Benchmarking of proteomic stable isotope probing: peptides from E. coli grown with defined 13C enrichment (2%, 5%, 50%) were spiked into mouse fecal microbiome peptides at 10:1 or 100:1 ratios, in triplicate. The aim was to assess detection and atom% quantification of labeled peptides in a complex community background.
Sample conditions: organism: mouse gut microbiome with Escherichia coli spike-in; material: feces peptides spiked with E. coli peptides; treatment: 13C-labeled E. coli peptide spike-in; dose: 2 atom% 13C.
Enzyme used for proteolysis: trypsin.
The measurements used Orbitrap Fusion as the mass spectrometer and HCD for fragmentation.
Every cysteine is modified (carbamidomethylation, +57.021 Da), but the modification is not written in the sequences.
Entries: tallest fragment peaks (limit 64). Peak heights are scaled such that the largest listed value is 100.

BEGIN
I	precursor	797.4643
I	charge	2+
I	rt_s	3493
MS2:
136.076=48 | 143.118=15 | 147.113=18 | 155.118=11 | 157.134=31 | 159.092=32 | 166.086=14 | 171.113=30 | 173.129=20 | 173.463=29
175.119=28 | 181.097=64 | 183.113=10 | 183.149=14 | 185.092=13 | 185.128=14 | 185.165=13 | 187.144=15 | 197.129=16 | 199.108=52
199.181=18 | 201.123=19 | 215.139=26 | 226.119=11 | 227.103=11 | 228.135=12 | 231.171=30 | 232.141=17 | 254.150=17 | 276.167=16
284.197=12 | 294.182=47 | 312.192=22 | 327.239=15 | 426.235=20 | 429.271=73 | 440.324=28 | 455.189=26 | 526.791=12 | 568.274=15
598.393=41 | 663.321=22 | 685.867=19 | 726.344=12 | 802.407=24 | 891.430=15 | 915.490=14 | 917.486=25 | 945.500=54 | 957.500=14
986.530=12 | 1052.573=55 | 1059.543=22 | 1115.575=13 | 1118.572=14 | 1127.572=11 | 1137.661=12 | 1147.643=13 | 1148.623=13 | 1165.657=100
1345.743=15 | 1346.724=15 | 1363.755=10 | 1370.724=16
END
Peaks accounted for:
int. PAG	226.119
y2	231.171
int. LPT-H2O	294.182
int. LPT	312.192
b3	327.239
y4	429.271
b4	440.324
int. PAGND	455.189
b11^2	526.791
int. PAGNDL	568.274
b6	598.393
b11	1052.573
a12	1137.661
b12-H2O	1147.643
b12-NH3	1148.623
b12	1165.657
b14-H2O	1345.743
b14-NH3	1346.724
b14	1363.755
Proposed peptide: KVVISAPAGNDLPTIV [90%]
Share of listed intensity explained: 37% | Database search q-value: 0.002 | Precursor neutral mass: 1592.914 Da | Stretches of unproven order: K1-V3, S5-A6, P7-D11, P13-T14, I15-V16